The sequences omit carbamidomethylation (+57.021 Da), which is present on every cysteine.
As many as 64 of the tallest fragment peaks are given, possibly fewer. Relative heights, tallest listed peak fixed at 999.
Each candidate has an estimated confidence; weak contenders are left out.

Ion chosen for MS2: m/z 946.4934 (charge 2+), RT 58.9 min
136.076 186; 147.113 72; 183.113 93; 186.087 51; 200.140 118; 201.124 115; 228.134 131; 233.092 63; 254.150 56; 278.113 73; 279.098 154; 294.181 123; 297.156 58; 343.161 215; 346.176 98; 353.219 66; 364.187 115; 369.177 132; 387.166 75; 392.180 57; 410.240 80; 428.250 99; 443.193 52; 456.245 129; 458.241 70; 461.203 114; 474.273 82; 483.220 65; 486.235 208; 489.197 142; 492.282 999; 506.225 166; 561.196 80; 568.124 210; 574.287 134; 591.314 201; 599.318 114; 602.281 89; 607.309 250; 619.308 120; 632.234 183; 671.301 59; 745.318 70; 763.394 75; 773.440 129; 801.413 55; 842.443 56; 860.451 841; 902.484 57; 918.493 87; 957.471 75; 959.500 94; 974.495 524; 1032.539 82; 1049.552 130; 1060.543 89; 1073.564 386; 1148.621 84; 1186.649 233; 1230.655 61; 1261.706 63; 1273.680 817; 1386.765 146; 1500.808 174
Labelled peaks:
147.113: y1 +K
294.181: y2 +F
492.282: y4 +PT
607.309: y5 +D
763.394: y7 +GV
860.451: y8 +P
974.495: y9 +N
1073.564: y10 +V
1186.649: y11 +L
1273.680: y12 +S
1386.765: y13 +I
1500.808: y14 +N
279.098: b2 +YN[Deamidated]
392.180: b3 +L
506.225: b4 +N
619.308: b5 +I
918.493: b8 +SLV
1032.539: b9 +N
474.273: y4-H2O
842.443: y8-H2O
957.471: y9-NH3
489.197: b4-NH3
602.281: b5-NH3
801.413: b7-H2O
364.187: a3
591.314: a5
183.113: int IS-H2O
200.140: int LN-CO
201.124: int IS
228.134: int LN
254.150: int PGV
343.161: int N[Deamidated]LN
346.176: int PTF
369.177: int PGVD
428.250: int LNIS
456.245: int N[Deamidated]LNI
461.203: int DPTF
136.076: immonium Y
Proposed sequence: YN[Deamidated]LNISLVNPGVDPTFK
Probability: 98%
Modified residues: deamidation on N2
Calculated mass: 1890.9727 Da
Error: -0.3 ppm
Backbone bonds with an ion: 13 of 16
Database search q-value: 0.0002
Neutral mass: 1890.972 Da
Order taken from the database: Y1-N2, G11-V12, P14-T15

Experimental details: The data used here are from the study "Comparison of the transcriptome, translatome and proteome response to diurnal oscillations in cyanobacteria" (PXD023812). Biological source: Synechocystis sp. PCC 6803 substr. GT-I. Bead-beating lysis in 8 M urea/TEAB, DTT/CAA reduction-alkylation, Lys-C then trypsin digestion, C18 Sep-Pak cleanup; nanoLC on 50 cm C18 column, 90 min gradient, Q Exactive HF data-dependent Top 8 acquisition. The digestion used trypsin. The fragmentation method was HCD, and the measurements were made on Q Exactive HF.